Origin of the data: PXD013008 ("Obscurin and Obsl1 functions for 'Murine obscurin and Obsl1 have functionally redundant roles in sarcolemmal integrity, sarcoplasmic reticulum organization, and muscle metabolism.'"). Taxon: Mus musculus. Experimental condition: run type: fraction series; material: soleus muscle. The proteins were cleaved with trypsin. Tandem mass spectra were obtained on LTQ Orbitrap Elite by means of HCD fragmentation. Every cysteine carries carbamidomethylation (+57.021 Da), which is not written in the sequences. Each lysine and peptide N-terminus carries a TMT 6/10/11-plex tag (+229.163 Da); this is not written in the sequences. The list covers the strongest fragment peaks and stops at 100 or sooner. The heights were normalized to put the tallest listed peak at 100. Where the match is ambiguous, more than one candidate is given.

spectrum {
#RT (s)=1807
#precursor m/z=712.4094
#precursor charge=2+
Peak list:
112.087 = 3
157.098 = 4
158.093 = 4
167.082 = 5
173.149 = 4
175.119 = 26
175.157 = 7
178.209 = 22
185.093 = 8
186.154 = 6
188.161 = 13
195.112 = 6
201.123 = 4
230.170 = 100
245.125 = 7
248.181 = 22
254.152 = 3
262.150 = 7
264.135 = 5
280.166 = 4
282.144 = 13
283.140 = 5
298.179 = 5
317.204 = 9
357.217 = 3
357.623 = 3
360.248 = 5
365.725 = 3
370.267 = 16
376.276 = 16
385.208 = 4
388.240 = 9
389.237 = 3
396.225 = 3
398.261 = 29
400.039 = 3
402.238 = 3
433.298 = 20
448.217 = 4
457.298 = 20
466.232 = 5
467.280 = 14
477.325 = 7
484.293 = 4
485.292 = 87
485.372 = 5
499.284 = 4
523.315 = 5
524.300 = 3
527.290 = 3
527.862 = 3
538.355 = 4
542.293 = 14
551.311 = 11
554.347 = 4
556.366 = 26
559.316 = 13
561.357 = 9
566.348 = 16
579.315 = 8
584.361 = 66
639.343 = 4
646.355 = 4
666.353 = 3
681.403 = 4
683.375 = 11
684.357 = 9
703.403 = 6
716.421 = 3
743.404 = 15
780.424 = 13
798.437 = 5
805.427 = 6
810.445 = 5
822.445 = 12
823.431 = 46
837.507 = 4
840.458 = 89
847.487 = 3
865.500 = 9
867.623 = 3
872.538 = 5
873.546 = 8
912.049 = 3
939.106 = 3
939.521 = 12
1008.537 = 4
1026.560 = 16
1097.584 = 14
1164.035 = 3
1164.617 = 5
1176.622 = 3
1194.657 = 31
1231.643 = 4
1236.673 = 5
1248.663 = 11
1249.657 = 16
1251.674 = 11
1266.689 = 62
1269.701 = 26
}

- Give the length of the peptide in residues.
  12 residues long.

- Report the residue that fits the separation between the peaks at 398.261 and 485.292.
  Observed difference: 87.031. Matching residue: serine (S). Residue mass: 87.032.

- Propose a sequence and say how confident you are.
  PASVPPSPSLSR, probability 99%

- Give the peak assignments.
  230.170 [intact tag], 840.458 [y8], 485.292 [b3], 584.361 [b4], 823.431 [y8-17], 398.261 [b2], 175.119 [y1], 556.366 [a4], 457.298 [a3], 1026.560 [y10], 566.348 [b4-18], 370.267 [a2], 743.404 [y7], 467.280 [b3-18], 1097.584 [y11], 542.293 [y5-17], 559.316 [y5], 282.144 [int. PPS], 822.445 [y8-18], 939.521 [y9], 865.500 [b7], 185.093 [int. PS], 579.315 [int. PPSPSL], 245.125 [y2-17], 262.150 [y2], 195.112 [int. PP], 703.403 [p-18^2+], 466.232 [int. PPSPS], 167.082 [int. PS-18], 264.135 [int. PPS-18], 298.179 [int. PSL], 280.166 [int. PSL-18], 157.098 [int. PS-28], 385.208 [int. SPSL], 1008.537 [y10-18], 646.355 [y6], 837.507 [a7], 158.093 [y1-17], 201.123 [int. SL], 847.487 [b7-18], 112.087 [immonium R-17]

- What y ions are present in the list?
  y1, y2, y5, y6, y7, y8, y9, y10 and y11.

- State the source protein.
  Glycogen [starch] synthase, muscle (Gys1, Q9Z1E4), residues 639 to 650.

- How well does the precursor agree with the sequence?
  Calculation gives m/z 712.4090, hence an error of +0.6 ppm.